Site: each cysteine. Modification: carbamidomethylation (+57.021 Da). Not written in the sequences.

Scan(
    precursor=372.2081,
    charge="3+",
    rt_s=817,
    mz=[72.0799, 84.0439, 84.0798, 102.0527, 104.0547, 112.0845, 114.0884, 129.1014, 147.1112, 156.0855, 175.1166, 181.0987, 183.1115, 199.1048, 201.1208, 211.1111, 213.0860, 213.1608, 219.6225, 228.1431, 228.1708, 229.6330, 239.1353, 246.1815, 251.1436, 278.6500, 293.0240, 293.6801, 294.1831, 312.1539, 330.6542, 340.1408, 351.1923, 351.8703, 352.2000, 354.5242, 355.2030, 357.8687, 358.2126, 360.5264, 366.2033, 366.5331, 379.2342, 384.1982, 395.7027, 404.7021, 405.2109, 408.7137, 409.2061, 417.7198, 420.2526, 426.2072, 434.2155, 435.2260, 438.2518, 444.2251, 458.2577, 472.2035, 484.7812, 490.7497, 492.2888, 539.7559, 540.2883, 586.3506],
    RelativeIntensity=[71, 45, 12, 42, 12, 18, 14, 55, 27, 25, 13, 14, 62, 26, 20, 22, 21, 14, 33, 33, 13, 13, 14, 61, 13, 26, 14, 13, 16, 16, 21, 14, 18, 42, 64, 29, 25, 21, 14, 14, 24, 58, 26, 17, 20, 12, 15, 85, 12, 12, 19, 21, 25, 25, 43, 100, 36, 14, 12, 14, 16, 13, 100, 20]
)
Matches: {"EEVK[Carbamyl]KPDVK": "moderate", "[Carbamyl]-EEVKKPDVK": "very weak"}
The fragments leave the site open.
Protein: SHSP domain-containing protein (L484_006026, W9QE87); Residues: 142-150
Assignments, taking the likeliest candidate: 72.0799 imm(V) | 84.0439 imm(E-H2O) | 84.0798 imm(K-NH3) | 129.1014 y1-H2O | 147.1112 y1 | 228.1708 y2-H2O | 229.6330 y4++ | 246.1815 y2 | 293.6801 y5++ | 312.1539 internal-PDV | 366.2033 parent-H2O+++ | 366.5331 parent-NH3+++ | 379.2342 y6++ | 420.2526 y7-NH3++ | 435.2260 b7++ | 458.2577 y4 | 484.7812 y8-NH3++ | 586.3506 y5

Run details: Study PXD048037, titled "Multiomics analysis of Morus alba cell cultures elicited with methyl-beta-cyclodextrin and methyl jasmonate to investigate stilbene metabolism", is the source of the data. The sample was taken from Morus alba. Experimental condition: material: suspension culture cells; extract: total protein, phenol extraction, tryptic digest. Digestion: trypsin. Mass spectrometer: 6550 iFunnel Q-TOF LC/MS. Fragmentation method: CID.